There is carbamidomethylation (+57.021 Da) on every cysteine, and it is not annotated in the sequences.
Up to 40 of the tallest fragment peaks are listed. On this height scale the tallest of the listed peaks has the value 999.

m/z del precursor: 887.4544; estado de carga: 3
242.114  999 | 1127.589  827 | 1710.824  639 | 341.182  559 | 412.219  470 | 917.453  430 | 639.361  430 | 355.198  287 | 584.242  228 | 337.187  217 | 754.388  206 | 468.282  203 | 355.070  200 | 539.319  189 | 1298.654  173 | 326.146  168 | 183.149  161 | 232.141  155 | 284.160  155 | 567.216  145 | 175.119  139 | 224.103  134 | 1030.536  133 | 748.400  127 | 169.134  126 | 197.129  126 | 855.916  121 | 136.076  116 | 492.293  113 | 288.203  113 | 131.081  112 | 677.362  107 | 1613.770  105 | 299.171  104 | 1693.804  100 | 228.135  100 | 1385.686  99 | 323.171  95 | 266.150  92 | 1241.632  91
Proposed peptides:
1. (ac)-AQVAPVSALAPGGNSGNPIYDFFLGR: very strong
Mass error: +0.7 ppm | Matched intensity: 87% | Source protein: Delta(14)-sterol reductase TM7SF2 (TM7SF2, O76062) | Protein's organism: Homo sapiens | Observed mass: 2659.341 Da | Residues the ladder does not order: A1-Q2, P5-A10, G12-N14, F23-L24
Ion assignments: b(2) (242.114); y(9) (1127.589); y(16) (1710.824); b(3) (341.182); b(4) (412.219); y(7) (917.453); y(5) (639.361); internal-APVS (355.198); y(6) (754.388); internal-PVSAL (468.282); internal-PVSALA (539.319); y(11) (1298.654); internal-PGGN (326.146); y(2) (232.141); internal-PVS (284.160); y(1) (175.119); b(2)-H2O (224.103); y(8) (1030.536); b(8)-H2O (748.400); internal-PV-CO (169.134); internal-PV (197.129); y(16)(2+) (855.916); imm Y (136.076); y(4) (492.293); b(7)-H2O (677.362); y(15) (1613.770); internal-QVA (299.171); y(16)-NH3 (1693.804); internal-QV (228.135); y(12) (1385.686); b(3)-H2O (323.171); internal-PVS-H2O (266.150); y(10) (1241.632)

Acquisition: The sample is from Homo sapiens. The sample: clinical group: histologically normal; time: fetal; material: ovary; extract: SDS-PAGE gel protein fractionation; method: gel fractionation, LTQ Orbitrap Velos; fraction: 18. Enzyme: trypsin. MS2 fragmentation method: HCD.